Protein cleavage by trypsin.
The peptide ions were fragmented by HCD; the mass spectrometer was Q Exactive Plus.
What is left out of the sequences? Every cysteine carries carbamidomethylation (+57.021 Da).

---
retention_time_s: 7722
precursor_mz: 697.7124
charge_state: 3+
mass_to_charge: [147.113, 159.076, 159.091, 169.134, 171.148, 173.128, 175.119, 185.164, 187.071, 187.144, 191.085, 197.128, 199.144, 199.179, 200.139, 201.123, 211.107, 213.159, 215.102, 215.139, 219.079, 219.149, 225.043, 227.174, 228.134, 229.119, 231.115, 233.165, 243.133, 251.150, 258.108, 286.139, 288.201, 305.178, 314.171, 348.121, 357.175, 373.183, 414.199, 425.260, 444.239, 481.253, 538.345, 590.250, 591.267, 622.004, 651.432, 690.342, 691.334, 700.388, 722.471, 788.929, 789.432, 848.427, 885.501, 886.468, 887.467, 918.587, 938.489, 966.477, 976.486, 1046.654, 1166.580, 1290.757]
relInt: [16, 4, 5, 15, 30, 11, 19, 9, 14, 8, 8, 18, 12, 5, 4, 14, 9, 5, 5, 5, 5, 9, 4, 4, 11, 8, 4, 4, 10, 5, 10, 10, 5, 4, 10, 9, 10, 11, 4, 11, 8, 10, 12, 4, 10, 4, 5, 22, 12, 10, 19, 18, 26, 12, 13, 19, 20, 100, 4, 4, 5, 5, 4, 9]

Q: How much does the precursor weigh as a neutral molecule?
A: (m/z − 1.00728) × 3 = 2090.115 Da.

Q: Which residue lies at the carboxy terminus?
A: R, arginine.

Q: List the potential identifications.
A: VVDAASSNGPFQPVALLHIR 0.90

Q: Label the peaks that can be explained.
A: y8 (918.59), a2 (171.15), y1 (175.12), y6 (722.47), y4 (538.35), b2 (199.14), y3 (425.26), internal-VDAA (357.18), b3 (314.17), internal-VDA (286.14), internal-DAA (258.11), y11 (1290.76), y5 (651.43), y9 (1046.65), y2 (288.20), y18-NH3^2 (938.49)